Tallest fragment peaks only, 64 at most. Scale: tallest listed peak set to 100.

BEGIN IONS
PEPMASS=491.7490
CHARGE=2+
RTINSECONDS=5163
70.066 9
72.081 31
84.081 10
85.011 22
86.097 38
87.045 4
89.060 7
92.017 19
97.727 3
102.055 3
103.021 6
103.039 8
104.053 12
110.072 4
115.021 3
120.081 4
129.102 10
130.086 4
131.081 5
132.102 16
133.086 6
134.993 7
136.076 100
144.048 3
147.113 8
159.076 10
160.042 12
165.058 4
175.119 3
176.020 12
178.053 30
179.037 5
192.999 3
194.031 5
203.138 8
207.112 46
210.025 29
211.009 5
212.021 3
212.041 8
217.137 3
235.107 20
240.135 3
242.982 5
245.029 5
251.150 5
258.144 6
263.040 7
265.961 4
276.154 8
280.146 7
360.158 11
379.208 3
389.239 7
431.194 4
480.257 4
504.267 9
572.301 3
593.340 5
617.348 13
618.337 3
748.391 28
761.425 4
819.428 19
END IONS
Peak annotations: [(136.076, "Imm-Y"), (207.112, "a2"), (86.097, "Imm-L/I"), (748.391, "y6"), (235.107, "b2"), (819.428, "y7"), (617.348, "y5"), (104.053, "Imm-M"), (360.158, "MLD internal"), (84.081, "Imm-K-NH3"), (129.102, "y1-H2O"), (504.267, "y4"), (276.154, "y2"), (147.113, "y1"), (389.239, "y3"), (258.144, "y2-H2O"), (130.086, "y1-NH3"), (431.194, "AMLD internal"), (102.055, "Imm-E")]
Suggested sequence: YAMLDIEK
ID confidence: very strong
Mods: none | Theoretical neutral mass: 981.4841 Da | Precursor error: -0.7 ppm | Intensity explained: 50% | Bonds covered: 7 of 7 | Protein match: Vitellogenin-1 (Yp1, P02843) | Residues: 219-226 | Species: Drosophila melanogaster | Neutral mass: 981.483 Da | Order taken from the database: none

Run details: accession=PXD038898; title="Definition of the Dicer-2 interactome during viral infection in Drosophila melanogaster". The sample material stems from Drosophila melanogaster. The sample: material: whole adult flies; extract: anti-GFP immunoprecipitate. Protease for the digest: trypsin. The instrument used was Q Exactive.